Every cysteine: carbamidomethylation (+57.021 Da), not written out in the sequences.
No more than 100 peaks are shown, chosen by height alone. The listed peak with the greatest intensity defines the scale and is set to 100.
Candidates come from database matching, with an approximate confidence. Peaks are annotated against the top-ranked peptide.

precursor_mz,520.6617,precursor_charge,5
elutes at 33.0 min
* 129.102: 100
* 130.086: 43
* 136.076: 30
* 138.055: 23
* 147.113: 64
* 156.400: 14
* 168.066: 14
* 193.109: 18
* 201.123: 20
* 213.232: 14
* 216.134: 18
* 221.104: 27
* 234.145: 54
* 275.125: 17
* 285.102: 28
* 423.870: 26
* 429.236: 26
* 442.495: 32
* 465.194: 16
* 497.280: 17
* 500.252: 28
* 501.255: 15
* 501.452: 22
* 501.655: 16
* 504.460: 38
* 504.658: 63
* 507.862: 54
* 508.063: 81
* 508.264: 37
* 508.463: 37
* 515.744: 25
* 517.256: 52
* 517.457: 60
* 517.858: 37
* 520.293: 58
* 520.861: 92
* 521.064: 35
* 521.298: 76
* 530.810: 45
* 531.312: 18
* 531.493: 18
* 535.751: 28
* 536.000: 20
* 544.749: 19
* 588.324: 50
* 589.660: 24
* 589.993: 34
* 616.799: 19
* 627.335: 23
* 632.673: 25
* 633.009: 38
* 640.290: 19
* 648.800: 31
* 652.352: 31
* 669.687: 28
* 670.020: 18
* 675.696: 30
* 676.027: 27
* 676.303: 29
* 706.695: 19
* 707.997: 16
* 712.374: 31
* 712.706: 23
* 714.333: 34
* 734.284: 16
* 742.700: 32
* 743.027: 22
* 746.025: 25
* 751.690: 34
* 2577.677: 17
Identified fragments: 147.113 -> y1 +K, 234.145 -> y2 +S, 530.810 -> y9^2, 588.324 -> y10^2 +D, 652.352 -> y11^2 +Q, 589.660 -> y15^3, 632.673 -> y16^3 +E, 285.102 -> b2 +HM[Oxidation], 544.749 -> b8^2, 648.800 -> b10^2 +AH, 751.690 -> b18^3, 129.102 -> y1-H2O, 130.086 -> y1-NH3, 216.134 -> y2-H2O, 712.374 -> y12-NH3^2, 221.104 -> b2-CH4SO, 535.751 -> b8-H2O^2, 640.290 -> b10-NH3^2, 507.862 -> p-CH4SO^5, 517.256 -> p-NH3^5, 136.076 -> imm. Y, 508.063 -> p-CH4SO^5 13C, 508.264 -> p-CH4SO^5 13C2, 508.463 -> p-CH4SO^5 13C3, 517.457 -> p-NH3^5 13C, 531.312 -> y9^2 13C, 589.993 -> y15^3 13C, 633.009 -> y16^3 13C
Assignment: HM[Oxidation]YQQEVRAHQDTQRSQLLSK
Assignment confidence: 0.99
Mods: oxidation on M2
Chemical formula: C108H175N37O36S
Intensity explained: 49%
Backbone bonds with an ion: 10 of 20
Protein match: Rho-associated protein kinase let-502 (LOC113493196, A0A7E5VF05)
Taxon: Trichoplusia ni
Precursor neutral mass: 2598.272 Da

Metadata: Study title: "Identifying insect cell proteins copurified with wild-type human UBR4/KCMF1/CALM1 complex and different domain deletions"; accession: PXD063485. Source organism: Trichoplusia ni. The sample: strain: High Five cells; material: purified recombinant human UBR4/KCMF1/CALM1 complex with copurified insect proteins; extract: HisTrap affinity and size-exclusion purification. Protease: trypsin. Instrument: Orbitrap Exploris 480, HCD.